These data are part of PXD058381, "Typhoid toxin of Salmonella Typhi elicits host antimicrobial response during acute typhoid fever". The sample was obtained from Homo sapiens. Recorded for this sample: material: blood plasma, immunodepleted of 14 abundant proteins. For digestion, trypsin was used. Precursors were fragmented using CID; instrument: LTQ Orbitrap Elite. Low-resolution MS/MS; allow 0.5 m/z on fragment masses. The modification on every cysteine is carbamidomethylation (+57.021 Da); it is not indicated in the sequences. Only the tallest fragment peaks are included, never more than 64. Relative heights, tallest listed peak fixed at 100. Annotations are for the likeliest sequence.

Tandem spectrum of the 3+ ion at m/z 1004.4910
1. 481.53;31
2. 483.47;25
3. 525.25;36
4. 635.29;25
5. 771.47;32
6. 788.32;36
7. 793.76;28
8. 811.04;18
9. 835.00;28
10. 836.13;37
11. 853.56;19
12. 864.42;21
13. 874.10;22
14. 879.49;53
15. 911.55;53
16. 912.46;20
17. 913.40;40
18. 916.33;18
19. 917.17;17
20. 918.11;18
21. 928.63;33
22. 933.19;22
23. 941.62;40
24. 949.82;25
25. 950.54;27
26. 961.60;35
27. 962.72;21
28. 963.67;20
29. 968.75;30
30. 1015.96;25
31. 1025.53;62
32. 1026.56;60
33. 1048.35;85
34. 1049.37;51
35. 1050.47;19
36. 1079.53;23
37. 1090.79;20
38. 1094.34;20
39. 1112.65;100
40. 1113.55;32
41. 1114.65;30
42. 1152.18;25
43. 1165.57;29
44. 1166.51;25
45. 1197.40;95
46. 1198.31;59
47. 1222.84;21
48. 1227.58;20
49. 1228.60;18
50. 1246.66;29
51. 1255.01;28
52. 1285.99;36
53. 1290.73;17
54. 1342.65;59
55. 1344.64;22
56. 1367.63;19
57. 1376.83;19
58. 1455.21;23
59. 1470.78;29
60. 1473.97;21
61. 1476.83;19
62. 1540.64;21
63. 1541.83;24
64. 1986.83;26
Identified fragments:
928.63 → y8
1025.53 → y9 +P
1112.65 → y10 +S
1540.64 → y14
835.00 → y15++ +K
1048.35 → y19++
1197.40 → y22++ +GLK
1255.01 → y23++ +D
879.49 → y24+++ +Q
918.11 → y25+++ +D
788.32 → b8
916.33 → b9 +K
1342.65 → b13
1470.78 → b14 +K
949.82 → b18++
1090.79 → b21++ +SPP
911.55 → y8-NH3
941.62 → y26+++ or b18-NH3++
1227.58 → y11 or b12
912.46 → y8-NH3 M+1
1113.55 → y10 M+1
1541.83 → y14 M+1
ID: GMADQDGLKPTIDKPSEDSPPLEM(ox)LGPR via the M+1 peak
ID confidence: 40%
Also possible: another sequence or form (60%)